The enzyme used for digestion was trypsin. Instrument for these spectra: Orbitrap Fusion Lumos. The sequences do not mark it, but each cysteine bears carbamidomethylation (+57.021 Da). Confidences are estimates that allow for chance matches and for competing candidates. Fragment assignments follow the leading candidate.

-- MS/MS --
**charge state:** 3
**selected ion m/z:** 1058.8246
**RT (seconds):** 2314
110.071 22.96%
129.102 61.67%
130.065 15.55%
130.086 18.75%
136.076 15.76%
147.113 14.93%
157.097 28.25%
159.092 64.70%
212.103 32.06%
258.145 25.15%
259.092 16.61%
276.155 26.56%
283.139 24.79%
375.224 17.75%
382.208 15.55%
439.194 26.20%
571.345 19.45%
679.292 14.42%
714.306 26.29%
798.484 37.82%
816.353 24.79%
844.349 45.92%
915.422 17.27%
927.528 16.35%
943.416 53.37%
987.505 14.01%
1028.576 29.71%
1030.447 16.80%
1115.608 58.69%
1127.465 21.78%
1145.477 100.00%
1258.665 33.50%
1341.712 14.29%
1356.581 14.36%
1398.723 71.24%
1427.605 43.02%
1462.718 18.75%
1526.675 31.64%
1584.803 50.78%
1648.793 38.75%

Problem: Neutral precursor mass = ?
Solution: Multiplying (m/z − 1.00728) by 3 gives a neutral mass of 3173.452 Da.

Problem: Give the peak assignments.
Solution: 110.071 [imm. H], 129.102 [a(2)], 130.086 [y(1)-NH3], 136.076 [imm. Y], 147.113 [y(1)], 157.097 [b(2)], 159.092 [imm. W], 212.103 [internal PN], 258.145 [a(3)], 259.092 [internal EE], 276.155 [y(2)], 283.139 [internal PNA], 375.224 [y(3)], 382.208 [internal PNAV], 439.194 [internal HVSD], 571.345 [y(5)], 714.306 [b(13)++], 798.484 [y(7)], 816.353 [a(7)], 844.349 [b(7)], 915.422 [a(8)], 927.528 [y(8)], 943.416 [b(8)], 1028.576 [y(9)], 1030.447 [b(9)], 1115.608 [y(10)], 1127.465 [b(10)-H2O], 1145.477 [b(10)], 1258.665 [y(11)], 1356.581 [b(12)], 1398.723 [y(13)-CH4SO], 1427.605 [b(13)], 1462.718 [y(13)], 1526.675 [b(14)], 1584.803 [y(14)-CH4SO], 1648.793 [y(14)]

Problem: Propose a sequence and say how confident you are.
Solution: GVEEEYHVSDPNAVWGM(ox)E(me)STEARPVVEK
Match probability: 85%